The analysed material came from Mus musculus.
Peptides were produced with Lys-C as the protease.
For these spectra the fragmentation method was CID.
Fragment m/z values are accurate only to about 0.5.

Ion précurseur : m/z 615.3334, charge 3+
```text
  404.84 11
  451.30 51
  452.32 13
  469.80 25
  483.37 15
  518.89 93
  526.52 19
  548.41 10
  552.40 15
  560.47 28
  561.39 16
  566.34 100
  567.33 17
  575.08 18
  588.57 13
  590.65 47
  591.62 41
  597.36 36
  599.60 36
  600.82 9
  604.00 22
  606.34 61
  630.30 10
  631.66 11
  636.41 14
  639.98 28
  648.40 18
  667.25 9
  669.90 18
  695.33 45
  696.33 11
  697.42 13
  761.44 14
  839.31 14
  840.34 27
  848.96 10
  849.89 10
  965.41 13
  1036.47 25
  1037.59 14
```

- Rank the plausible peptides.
  1. (tmtpro)-IS(ph)PPWALEDK(tmtpro) | fairly confident
2. (tmtpro)-Y(ph)M(ox)LRANMIK(tmtpro) | doubtful

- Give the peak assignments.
  y(4)++ (404.84), y(1) (451.30), y(1) isotope (452.32), b(6)-H3PO4++ (469.80), b(5)++ (483.37), b(6)++ (518.89), b(7)-H3PO4++ (526.52), y(2)-H2O (548.41), y(2) (566.34), y(2) isotope (567.33), y(8)++ (630.30), b(8)++ (639.98), b(9)-H3PO4++ (648.40), y(3) (695.33), y(3) isotope (696.33), b(9)++ (697.42), b(4)-H2O (761.44), b(5) (965.41), b(6) (1036.47), b(6) isotope (1037.59)

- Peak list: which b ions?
  b5, b6, b8 and b9.

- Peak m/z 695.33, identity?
  Assignment for m/z 695.33: y(3), i.e. the last 3 residues (EDK), charge 1+.

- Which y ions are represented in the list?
  y1, y2, y3, y4 and y8.